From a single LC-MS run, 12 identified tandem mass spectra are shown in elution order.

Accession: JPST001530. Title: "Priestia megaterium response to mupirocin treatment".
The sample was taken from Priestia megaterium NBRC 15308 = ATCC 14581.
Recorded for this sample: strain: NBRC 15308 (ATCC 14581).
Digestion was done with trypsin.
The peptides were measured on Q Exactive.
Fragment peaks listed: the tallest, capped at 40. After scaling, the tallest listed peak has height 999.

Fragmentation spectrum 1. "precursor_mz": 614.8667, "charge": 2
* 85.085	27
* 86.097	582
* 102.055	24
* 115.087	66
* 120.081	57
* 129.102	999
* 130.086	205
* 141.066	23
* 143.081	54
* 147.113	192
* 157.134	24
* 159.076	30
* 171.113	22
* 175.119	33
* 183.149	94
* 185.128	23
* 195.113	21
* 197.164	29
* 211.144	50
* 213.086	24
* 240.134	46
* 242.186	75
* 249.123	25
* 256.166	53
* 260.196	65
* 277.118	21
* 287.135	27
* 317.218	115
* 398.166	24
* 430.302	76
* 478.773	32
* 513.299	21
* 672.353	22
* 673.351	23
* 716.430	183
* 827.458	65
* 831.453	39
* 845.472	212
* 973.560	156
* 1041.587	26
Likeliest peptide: AAIKEGTQLGLK
ID confidence: very strong
Modifications: none | Theoretical neutral mass: 1227.7187 Da | Error: +0.1 ppm | Backbone bonds with an ion: 8 of 11 | Stretches of unproven order: G6-Q8
Explained peaks:
86.097 → immonium L/I
102.055 → immonium E
115.087 → a(2)
129.102 → y(1)-H2O
130.086 → y(1)-NH3
141.066 → internal GT-H2O
143.081 → b(2)
147.113 → y(1)
157.134 → internal AI-CO
159.076 → internal GT
171.113 → internal LG
185.128 → internal AI
242.186 → y(2)-H2O
256.166 → b(3)
260.196 → y(2)
287.135 → internal GTQ
317.218 → y(3)
430.302 → y(4)
478.773 → y(9)-NH3++
513.299 → b(5)
716.430 → y(7)
827.458 → y(8)-H2O
845.472 → y(8)
973.560 → y(9)

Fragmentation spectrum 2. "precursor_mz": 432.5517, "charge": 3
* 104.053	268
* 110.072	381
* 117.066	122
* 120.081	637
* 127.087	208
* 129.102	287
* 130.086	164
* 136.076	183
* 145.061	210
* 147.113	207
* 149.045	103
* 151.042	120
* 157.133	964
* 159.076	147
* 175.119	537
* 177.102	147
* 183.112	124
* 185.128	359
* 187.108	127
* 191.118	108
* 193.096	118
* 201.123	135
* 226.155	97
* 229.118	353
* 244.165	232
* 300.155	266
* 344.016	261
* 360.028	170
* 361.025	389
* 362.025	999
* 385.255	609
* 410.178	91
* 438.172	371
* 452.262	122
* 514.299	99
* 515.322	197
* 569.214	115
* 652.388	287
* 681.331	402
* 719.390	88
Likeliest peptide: LAIDAMGGDHAPK
ID confidence: strong
Modifications: none | Theoretical neutral mass: 1294.6340 Da | Error: -0.5 ppm | Backbone bonds with an ion: 5 of 12 | Stretches of unproven order: L1-A2, I3-M6, G7-D9, H10-A11
Explained peaks:
104.053 → immonium M
110.072 → immonium H
129.102 → y(1)-H2O
130.086 → y(1)-NH3
147.113 → y(1)
157.133 → a(2)
185.128 → b(2)
226.155 → y(2)-H2O
244.165 → y(2)
300.155 → internal AID
452.262 → y(4)
681.331 → y(7)

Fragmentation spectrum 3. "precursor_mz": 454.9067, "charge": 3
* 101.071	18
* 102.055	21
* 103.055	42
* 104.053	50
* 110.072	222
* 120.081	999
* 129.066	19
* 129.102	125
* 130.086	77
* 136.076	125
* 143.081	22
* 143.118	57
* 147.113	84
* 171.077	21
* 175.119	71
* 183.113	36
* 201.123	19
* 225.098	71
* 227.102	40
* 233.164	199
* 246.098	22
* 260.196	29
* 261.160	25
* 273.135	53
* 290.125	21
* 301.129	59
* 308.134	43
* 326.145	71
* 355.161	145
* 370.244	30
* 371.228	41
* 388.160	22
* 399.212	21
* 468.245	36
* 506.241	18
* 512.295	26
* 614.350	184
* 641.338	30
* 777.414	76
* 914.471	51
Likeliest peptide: FLTSHYPEQLK
ID confidence: very strong
Modifications: none | Theoretical neutral mass: 1361.6980 Da | Error: +0.2 ppm | Backbone bonds with an ion: 6 of 10 | Stretches of unproven order: F1-L2, T3-S4, P7-Q9
Explained peaks:
101.071 → immonium Q
102.055 → immonium E
110.072 → immonium H
120.081 → immonium F
129.102 → y(1)-H2O
130.086 → y(1)-NH3
136.076 → immonium Y
147.113 → y(1)
225.098 → internal SH
227.102 → internal PE
233.164 → a(2)
260.196 → y(2)
261.160 → b(2)
273.135 → internal HY-CO
301.129 → internal HY
308.134 → internal TSH-H2O
326.145 → internal TSH
355.161 → internal PEQ
370.244 → y(3)-H2O
371.228 → y(3)-NH3
388.160 → internal SHY
468.245 → internal PEQL
614.350 → y(5)
777.414 → y(6)
914.471 → y(7)

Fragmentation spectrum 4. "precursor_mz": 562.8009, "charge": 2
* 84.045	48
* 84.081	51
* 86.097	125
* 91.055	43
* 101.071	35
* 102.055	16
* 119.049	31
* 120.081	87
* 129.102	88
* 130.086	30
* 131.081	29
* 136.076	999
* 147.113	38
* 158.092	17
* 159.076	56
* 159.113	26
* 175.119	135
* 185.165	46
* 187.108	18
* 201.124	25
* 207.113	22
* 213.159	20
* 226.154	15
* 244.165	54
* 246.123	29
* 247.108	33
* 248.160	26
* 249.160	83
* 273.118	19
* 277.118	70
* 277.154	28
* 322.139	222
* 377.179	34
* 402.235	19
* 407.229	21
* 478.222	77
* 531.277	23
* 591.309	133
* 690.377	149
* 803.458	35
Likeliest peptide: TGYIVITSDR
ID confidence: very strong
Modifications: none | Theoretical neutral mass: 1123.5873 Da | Error: -0.1 ppm | Backbone bonds with an ion: 7 of 9 | Stretches of unproven order: T1-G2, S8-D9
Explained peaks:
86.097 → immonium L/I
131.081 → a(2)
136.076 → immonium Y
158.092 → y(1)-NH3
159.076 → b(2)
175.119 → y(1)
185.165 → internal IV-CO
213.159 → internal IV
249.160 → internal YI-CO
273.118 → y(2)-NH3
277.154 → internal YI
322.139 → b(3)
377.179 → y(3)
402.235 → y(7)++
478.222 → y(4)
591.309 → y(5)
690.377 → y(6)
803.458 → y(7)

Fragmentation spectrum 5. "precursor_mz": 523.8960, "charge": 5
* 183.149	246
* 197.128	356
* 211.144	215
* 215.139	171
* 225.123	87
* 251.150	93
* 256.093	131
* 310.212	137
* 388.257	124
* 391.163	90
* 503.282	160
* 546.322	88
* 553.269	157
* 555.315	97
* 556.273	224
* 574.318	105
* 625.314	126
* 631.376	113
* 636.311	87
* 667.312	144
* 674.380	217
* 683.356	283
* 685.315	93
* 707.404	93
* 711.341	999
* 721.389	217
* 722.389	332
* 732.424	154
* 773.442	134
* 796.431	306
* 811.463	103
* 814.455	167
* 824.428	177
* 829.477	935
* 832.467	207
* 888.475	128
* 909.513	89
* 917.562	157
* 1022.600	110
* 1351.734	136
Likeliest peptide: EIGDRTGLPLVLHGGTGIPTKDIQK
ID confidence: strong
Modifications: none | Theoretical neutral mass: 2614.4442 Da | Error: -0.2 ppm | Backbone bonds with an ion: 6 of 24 | Stretches of unproven order: E1-L12, H13-I18, I23-K25
Explained peaks:
183.149 → internal LP-CO
211.144 → internal LP
215.139 → a(2)
225.123 → b(2)-H2O
251.150 → internal LH
310.212 → internal PLV
388.257 → y(3)
503.282 → y(4)
553.269 → b(5)-H2O
555.315 → internal PTKDI
631.376 → y(5)
711.341 → b(7)-H2O
721.389 → b(14)-NH3++
732.424 → y(6)
773.442 → y(15)-H2O++
811.463 → y(7)-H2O
824.428 → b(8)-H2O
829.477 → y(7)
1351.734 → y(13)

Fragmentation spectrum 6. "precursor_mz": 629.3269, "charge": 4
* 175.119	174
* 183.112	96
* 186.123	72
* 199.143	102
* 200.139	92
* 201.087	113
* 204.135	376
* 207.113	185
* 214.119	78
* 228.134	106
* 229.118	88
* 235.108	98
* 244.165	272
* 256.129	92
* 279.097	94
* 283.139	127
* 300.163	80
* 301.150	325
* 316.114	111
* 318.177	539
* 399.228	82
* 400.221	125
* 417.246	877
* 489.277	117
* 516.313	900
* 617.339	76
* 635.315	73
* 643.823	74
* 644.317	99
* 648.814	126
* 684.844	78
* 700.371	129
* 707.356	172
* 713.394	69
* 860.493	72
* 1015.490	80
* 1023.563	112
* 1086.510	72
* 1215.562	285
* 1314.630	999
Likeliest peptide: YDSVHGKLDAEVVVDGSNLVVNGK
ID confidence: strong
Modifications: none | Theoretical neutral mass: 2513.2762 Da | Error: +0.9 ppm | Backbone bonds with an ion: 10 of 23 | Stretches of unproven order: Y1-D2, S3-D9, V14-L19, G23-K24
Explained peaks:
186.123 → y(2)-H2O
199.143 → internal VV
200.139 → internal NL-CO
201.087 → internal AE
204.135 → y(2)
214.119 → internal VN
228.134 → internal NL
229.118 → internal LD
279.097 → b(2)
301.150 → y(3)-NH3
316.114 → internal DAE
318.177 → y(3)
400.221 → y(4)-NH3
417.246 → y(4)
516.313 → y(5)
648.814 → b(12)-H2O++
707.356 → b(13)++
1015.490 → b(9)
1086.510 → b(10)
1215.562 → b(11)
1314.630 → b(12)

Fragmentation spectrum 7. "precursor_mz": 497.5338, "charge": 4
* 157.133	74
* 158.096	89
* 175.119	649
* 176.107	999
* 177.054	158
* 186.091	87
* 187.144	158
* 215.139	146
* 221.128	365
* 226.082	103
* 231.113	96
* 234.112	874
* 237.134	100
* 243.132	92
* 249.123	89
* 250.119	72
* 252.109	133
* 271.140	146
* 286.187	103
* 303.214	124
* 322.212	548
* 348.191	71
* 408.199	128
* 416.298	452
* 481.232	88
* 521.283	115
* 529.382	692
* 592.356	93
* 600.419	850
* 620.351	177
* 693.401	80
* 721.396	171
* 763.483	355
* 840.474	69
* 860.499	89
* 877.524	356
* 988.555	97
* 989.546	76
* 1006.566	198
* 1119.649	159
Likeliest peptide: FTLVHNGVIENYAILKR
ID confidence: very strong
Modifications: none | Theoretical neutral mass: 1986.1051 Da | Error: +0.5 ppm | Backbone bonds with an ion: 10 of 16 | Stretches of unproven order: F1-T2, L3-V8
Explained peaks:
175.119 → y(1)
187.144 → internal TL-CO
215.139 → internal TL
221.128 → a(2)
231.113 → b(2)-H2O
237.134 → internal VH
243.132 → internal IE
249.123 → b(2)
252.109 → internal HN
271.140 → internal NGV
286.187 → y(2)-NH3
303.214 → y(2)
348.191 → internal YAI
408.199 → internal VHNG
416.298 → y(3)
529.382 → y(4)
600.419 → y(5)
763.483 → y(6)
860.499 → y(7)-NH3
877.524 → y(7)
988.555 → y(8)-H2O
989.546 → y(8)-NH3
1006.566 → y(8)
1119.649 → y(9)

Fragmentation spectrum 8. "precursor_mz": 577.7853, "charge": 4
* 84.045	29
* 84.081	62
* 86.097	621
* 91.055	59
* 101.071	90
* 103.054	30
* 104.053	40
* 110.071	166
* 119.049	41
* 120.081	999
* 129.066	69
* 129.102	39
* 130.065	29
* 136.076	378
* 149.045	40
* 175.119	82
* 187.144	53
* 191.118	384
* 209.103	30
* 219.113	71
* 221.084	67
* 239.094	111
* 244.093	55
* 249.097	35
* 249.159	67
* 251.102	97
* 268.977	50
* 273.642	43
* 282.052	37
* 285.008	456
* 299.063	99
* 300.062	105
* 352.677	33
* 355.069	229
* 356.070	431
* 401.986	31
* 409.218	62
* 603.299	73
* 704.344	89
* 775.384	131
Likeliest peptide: AFLEHAMTLGADYLATGHYAR
ID confidence: strong
Modifications: none | Theoretical neutral mass: 2307.1106 Da | Error: +0.6 ppm | Backbone bonds with an ion: 7 of 20 | Stretches of unproven order: A1-F2, L3-L14, Y19-A20
Explained peaks:
84.045 → immonium E-H2O
86.097 → immonium L/I
101.071 → internal GA-CO
104.053 → immonium M
110.071 → immonium H
120.081 → immonium F
129.066 → internal GA
136.076 → immonium Y
175.119 → y(1)
191.118 → a(2)
209.103 → internal HA
219.113 → b(2)
244.093 → internal GAD
273.642 → y(4)++
352.677 → y(6)++
409.218 → y(3)
603.299 → y(5)
704.344 → y(6)
775.384 → y(7)

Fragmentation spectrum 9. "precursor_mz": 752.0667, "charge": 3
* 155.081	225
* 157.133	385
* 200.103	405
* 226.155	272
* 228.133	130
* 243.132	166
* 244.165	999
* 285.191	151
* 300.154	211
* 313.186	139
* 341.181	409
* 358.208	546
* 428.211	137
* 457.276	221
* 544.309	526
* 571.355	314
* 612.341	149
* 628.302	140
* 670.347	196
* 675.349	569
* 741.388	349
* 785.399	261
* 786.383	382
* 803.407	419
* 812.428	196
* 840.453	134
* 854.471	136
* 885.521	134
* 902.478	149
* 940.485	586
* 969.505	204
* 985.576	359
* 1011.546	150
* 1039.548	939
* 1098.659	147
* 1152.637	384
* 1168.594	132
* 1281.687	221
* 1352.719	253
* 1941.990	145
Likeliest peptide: GAAIDLAGRDVLEAVQMSVNPK
ID confidence: very strong
Modifications: none | Theoretical neutral mass: 2253.1787 Da | Error: -0.2 ppm | Backbone bonds with an ion: 15 of 21 | Stretches of unproven order: G1-A3, L6-A7, G8-D10, P21-K22
Explained peaks:
200.103 → b(3)
226.155 → y(2)-H2O
228.133 → internal VQ
243.132 → internal LE
244.165 → y(2)
285.191 → a(4)
300.154 → internal AID
313.186 → b(4)
341.181 → y(3)-NH3
358.208 → y(3)
428.211 → b(5)
457.276 → y(4)
544.309 → y(5)
612.341 → b(7)
675.349 → y(6)
785.399 → y(7)-H2O
786.383 → y(7)-NH3
803.407 → y(7)
902.478 → y(8)
940.485 → b(10)
1039.548 → b(11)
1152.637 → b(12)
1281.687 → b(13)
1352.719 → b(14)
1941.990 → y(18)

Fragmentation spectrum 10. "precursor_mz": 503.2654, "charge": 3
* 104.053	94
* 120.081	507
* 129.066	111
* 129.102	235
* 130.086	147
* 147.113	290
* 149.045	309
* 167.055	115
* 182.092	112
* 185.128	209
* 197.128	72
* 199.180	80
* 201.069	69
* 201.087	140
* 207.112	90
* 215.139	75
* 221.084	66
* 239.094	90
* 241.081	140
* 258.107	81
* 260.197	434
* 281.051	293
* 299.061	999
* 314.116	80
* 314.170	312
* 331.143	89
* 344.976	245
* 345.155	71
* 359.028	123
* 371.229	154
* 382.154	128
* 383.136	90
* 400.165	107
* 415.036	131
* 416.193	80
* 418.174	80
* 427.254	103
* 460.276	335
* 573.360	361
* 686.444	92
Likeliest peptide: QAMSFQEIIAEIK
ID confidence: very strong
Modifications: none | Theoretical neutral mass: 1506.7752 Da | Error: -0.6 ppm | Backbone bonds with an ion: 7 of 12 | Stretches of unproven order: Q1-M3, F5-E7, A10-E11
Explained peaks:
104.053 → immonium M
120.081 → immonium F
129.102 → y(1)-H2O
130.086 → y(1)-NH3
147.113 → y(1)
182.092 → b(2)-H2O
260.197 → y(2)
314.116 → b(3)-NH3
314.170 → internal IAE
331.143 → b(3)
371.229 → y(3)-H2O
400.165 → b(4)-H2O
418.174 → b(4)
427.254 → internal EIIA
460.276 → y(4)
573.360 → y(5)
686.444 → y(6)

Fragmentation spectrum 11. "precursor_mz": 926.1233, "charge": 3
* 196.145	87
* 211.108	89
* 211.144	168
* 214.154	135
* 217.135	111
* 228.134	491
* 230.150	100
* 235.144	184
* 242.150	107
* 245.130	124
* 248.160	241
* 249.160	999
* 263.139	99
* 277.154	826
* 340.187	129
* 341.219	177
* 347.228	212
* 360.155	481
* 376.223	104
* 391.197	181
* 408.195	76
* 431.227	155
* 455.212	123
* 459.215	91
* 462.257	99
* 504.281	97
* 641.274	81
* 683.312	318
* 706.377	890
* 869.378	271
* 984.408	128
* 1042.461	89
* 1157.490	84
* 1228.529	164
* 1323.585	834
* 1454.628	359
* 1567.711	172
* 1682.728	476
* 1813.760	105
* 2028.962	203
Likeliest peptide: LYVQIMPLEDADTYRFDPFDVTK
ID confidence: strong
Modifications: none | Theoretical neutral mass: 2775.3466 Da | Error: +0.5 ppm | Backbone bonds with an ion: 8 of 22 | Stretches of unproven order: L1-Y2, I5-M6, P7-D17, P18-F19, T22-K23
Explained peaks:
230.150 → y(2)-H2O
248.160 → y(2)
249.160 → a(2)
277.154 → b(2)
340.187 → internal PLE
341.219 → internal VQI
347.228 → y(3)
360.155 → internal FDP
376.223 → b(3)
391.197 → internal YVQ
455.212 → internal PLED
462.257 → y(4)
504.281 → b(4)
641.274 → internal PLEDAD
706.377 → y(6)
2028.962 → y(17)

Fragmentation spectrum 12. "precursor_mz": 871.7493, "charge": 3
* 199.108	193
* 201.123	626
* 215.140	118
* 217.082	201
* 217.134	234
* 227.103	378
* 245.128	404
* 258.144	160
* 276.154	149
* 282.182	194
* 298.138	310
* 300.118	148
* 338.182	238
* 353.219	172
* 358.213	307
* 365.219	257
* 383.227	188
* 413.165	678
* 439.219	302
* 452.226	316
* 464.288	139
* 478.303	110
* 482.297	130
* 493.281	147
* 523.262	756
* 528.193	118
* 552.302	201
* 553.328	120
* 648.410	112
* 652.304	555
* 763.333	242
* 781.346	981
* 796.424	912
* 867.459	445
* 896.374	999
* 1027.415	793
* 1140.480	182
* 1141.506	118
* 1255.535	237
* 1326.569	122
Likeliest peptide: TVVSLLGLYDPEADLMDEEANYR
ID confidence: very strong
Modifications: none | Theoretical neutral mass: 2612.2316 Da | Error: -2.1 ppm | Backbone bonds with an ion: 10 of 22 | Stretches of unproven order: T1-V2, V3-E12, D14-L15, Y22-R23
Explained peaks:
199.108 → internal PE-CO
201.123 → b(2)
227.103 → internal PE
282.182 → b(3)-H2O
298.138 → internal PEA
338.182 → y(2)
413.165 → internal DPEA
452.226 → y(3)
482.297 → b(5)-H2O
523.262 → y(4)
652.304 → y(5)
763.333 → y(6)-H2O
781.346 → y(6)
896.374 → y(7)
1027.415 → y(8)
1255.535 → y(10)
1326.569 → y(11)
Another precursor seems to contribute: TSQWSEIKNEITDTLAPFLYEK (3+, m/z 871.78): y(2) 276.154, y(3) 439.219, y(4) 552.302, y(6) 796.424, y(7) 867.459